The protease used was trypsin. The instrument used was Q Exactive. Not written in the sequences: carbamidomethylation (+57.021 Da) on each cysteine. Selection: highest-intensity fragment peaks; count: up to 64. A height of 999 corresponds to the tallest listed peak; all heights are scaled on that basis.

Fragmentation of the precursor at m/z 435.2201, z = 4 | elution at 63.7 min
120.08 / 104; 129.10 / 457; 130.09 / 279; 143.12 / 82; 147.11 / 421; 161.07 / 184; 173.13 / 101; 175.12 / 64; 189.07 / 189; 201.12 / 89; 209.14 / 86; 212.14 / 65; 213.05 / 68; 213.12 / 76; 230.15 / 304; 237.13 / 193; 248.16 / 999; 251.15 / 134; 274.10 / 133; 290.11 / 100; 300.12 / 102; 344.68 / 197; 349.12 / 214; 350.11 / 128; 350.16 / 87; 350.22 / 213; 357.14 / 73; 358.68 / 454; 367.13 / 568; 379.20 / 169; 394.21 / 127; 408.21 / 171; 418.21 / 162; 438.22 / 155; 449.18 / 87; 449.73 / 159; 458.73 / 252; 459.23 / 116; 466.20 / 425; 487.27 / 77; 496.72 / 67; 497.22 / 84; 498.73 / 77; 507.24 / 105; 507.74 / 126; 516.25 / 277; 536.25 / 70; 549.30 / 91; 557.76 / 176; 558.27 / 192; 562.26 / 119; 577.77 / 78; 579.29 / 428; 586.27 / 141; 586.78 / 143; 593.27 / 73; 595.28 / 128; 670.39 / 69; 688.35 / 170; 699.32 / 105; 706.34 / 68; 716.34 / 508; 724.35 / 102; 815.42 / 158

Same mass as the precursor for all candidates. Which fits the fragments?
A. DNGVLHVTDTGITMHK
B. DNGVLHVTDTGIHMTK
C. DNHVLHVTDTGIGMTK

C, which is DNHVLHVTDTGIGMTK.

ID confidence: 99%
Labelled peaks: y1-H2O (129.10), y1-NH3 (130.09), y1 (147.11), internal-GM-CO (161.07), internal-VT-CO (173.13), internal-GM (189.07), internal-VT (201.12), internal-HV-CO (209.14), b2-NH3 (213.05), y2-H2O (230.15), internal-HV (237.13), y2 (248.16), internal-LH (251.15), internal-DTG (274.10), internal-GMT (290.11), b3-H2O (349.12), b3-NH3 (350.11), b6-NH3(2+) (350.16), internal-HVL (350.22), b6(2+) (358.68), b3 (367.13), y3 (379.20), b7(2+) (408.21), y4-H2O (418.21), b4-NH3 (449.18), b8-H2O(2+) (449.73), b8(2+) (458.73), b4 (466.20), internal-HVLH (487.27), b9-H2O(2+) (507.24), b9-H2O(2+)+i (507.74), b9(2+) (516.25), y5 (549.30), b10-H2O(2+) (557.76), b10-H2O(2+)+i (558.27), b5-NH3 (562.26), b5 (579.29), b11-H2O(2+) (586.27), b11-H2O(2+)+i (586.78), b11(2+) (595.28), a6 (688.35), b6-NH3 (699.32), b6 (716.34), b7 (815.42)